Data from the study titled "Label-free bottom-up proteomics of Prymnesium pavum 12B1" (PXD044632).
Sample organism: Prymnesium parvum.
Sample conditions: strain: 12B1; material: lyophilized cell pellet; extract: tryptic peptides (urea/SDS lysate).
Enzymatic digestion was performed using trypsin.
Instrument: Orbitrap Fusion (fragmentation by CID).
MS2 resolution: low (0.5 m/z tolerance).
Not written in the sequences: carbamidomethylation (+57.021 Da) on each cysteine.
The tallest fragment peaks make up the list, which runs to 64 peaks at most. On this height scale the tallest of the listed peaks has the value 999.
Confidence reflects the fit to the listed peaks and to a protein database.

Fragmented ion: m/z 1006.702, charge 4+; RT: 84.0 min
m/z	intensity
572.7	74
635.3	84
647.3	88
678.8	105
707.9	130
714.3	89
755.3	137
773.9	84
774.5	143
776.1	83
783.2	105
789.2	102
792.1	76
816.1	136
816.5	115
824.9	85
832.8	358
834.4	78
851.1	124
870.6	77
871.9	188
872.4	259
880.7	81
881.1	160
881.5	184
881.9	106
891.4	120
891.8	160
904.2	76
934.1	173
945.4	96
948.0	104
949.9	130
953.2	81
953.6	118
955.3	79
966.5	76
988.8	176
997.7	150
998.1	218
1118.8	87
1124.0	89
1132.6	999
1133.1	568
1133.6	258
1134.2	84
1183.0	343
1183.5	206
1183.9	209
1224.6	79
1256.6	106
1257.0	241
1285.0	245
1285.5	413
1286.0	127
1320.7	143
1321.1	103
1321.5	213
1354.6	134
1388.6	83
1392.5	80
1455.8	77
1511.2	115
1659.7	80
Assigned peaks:
* 755.3 = y(7)
* 1132.6 = y(20)^2+
* 1183.0 = y(21)^2+
* 789.2 = y(21)^3+
* 1257.0 = y(22)^2+
* 1285.5 = y(23)^2+
* 1320.7 = y(24)^2+
* 834.4 = b(9)
* 1224.6 = b(13)
* 1455.8 = b(15)
* 1659.7 = b(17)
* 816.5 = b(9)-18
* 881.1 = b(18)^2+ or y(24)^3+
Candidate peptides:
1. LPGGGIHTTAVGYCAGFTPNPTYEECCSGLTGHTEGVR (0.60)
Precursor neutral mass: 4022.779 Da